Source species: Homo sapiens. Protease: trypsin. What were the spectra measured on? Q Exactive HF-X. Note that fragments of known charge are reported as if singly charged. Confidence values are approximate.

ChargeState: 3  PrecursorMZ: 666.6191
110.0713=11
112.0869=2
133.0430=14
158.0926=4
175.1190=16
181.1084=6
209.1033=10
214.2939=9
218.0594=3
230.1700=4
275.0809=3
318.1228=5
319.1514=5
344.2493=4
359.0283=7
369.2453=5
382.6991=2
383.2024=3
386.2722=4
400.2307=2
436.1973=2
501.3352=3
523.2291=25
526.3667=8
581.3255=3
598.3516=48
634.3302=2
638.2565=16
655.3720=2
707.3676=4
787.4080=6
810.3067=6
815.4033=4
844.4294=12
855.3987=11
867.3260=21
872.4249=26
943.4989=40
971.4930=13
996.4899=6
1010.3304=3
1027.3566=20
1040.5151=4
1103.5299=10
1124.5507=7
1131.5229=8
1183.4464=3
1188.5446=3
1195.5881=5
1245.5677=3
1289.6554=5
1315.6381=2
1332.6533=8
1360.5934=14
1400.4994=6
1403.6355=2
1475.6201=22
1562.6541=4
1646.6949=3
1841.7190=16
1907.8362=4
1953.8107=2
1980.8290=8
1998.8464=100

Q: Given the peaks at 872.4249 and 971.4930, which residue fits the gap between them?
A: The step is 99.0681; valine (V) has residue mass 99.0684 and matches it.

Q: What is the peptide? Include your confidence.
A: (+229.16)-RPDGC(+57.02)GVC(+57.02)GGDDSTC(+57.02)R, probability 99%

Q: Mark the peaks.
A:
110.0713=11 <unknown>
112.0869=2 <imm R-NH3>
133.0430=14 <imm C(cam)>
158.0926=4 <y1-NH3>
175.1190=16 <y1>
181.1084=6 <unknown>
209.1033=10 <unknown>
214.2939=9 <unknown>
218.0594=3 <int GC(+57.02)>
230.1700=4 <tag ion>
275.0809=3 <int GC(+57.02)G>
318.1228=5 <y2-NH3>
319.1514=5 <unknown>
344.2493=4 <unknown>
359.0283=7 <unknown>
369.2453=5 <unknown>
382.6991=2 <unknown>
383.2024=3 <unknown>
386.2722=4 <b1>
400.2307=2 <unknown>
436.1973=2 <y3>
501.3352=3 <unknown>
523.2291=25 <y4>
526.3667=8 <unknown>
581.3255=3 <b3-NH3>
598.3516=48 <b3>
634.3302=2 <unknown>
638.2565=16 <y5>
655.3720=2 <b4>
707.3676=4 <unknown>
787.4080=6 <a5>
810.3067=6 <y7>
815.4033=4 <b5>
844.4294=12 <a6>
855.3987=11 <b6-NH3>
867.3260=21 <y8>
872.4249=26 <b6>
943.4989=40 <a7>
971.4930=13 <b7>
996.4899=6 <unknown>
1010.3304=3 <y9-NH3>
1027.3566=20 <y9>
1040.5151=4 <unknown>
1103.5299=10 <a8>
1124.5507=7 <unknown>
1131.5229=8 <b8>
1183.4464=3 <y11>
1188.5446=3 <b9>
1195.5881=5 <unknown>
1245.5677=3 <b10>
1289.6554=5 <unknown>
1315.6381=2 <unknown>
1332.6533=8 <unknown>
1360.5934=14 <b11>
1400.4994=6 <y13>
1403.6355=2 <unknown>
1475.6201=22 <b12>
1562.6541=4 <b13>
1646.6949=3 <unknown>
1841.7190=16 <unknown>
1907.8362=4 <unknown>
1953.8107=2 <unknown>
1980.8290=8 <unknown>
1998.8464=100 <unknown>

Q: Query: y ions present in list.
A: y1, y3, y4, y5, y7, y8, y9, y11 and y13.

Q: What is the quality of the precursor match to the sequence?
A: Calculated m/z: 666.6190; error: +0.1 ppm.

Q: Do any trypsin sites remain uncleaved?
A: Count: 0.

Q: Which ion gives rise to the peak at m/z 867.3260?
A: For m/z 867.3260, the assignment is y8: the last 8 residues (GGDDSTCR), charge 1+.